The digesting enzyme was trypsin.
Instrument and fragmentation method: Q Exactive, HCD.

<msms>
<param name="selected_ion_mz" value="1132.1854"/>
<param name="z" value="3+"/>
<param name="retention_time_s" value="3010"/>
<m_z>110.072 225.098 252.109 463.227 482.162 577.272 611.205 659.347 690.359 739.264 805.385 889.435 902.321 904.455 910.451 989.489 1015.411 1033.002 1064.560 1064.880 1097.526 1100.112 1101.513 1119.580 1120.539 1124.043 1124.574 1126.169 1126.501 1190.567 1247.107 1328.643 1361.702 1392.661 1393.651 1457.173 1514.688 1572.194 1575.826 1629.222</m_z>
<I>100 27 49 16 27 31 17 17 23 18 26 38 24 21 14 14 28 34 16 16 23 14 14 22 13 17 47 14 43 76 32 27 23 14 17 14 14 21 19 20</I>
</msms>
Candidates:
1) HNDDEQYIWESSAGGTFSIRPDTEGEQLGR: secure
Formula: C144H212N42O54
Monoisotopic mass: 3393.5134 Da
Error: +6.2 ppm
Intensity explained: 67%
Bonds covered: 15 of 29
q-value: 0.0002
Measured neutral mass: 3393.534 Da
Order not fixed by the main ion series: S12-A13, G14-R20, P21-D22, T23-E24, G25-R30
Peaks accounted for: H immonium (110.072), b2 (252.109), b4 (482.162), b5 (611.205), y6 (659.347), b6 (739.264), y8 (889.435), b7 (902.321), y17^2 (910.451), y19^2 (989.489), b8 (1015.411), y20^2 (1033.002), y21^2 (1097.526), y10 (1101.513), parent-18^3 (1126.169), parent-17^3 (1126.501), y22^2 (1190.567), y23^2 (1247.107), y24^2 (1328.643), y25^2 (1392.661), y26^2 (1457.173), y27^2 (1514.688), y28^2 (1572.194), y29^2 (1629.222)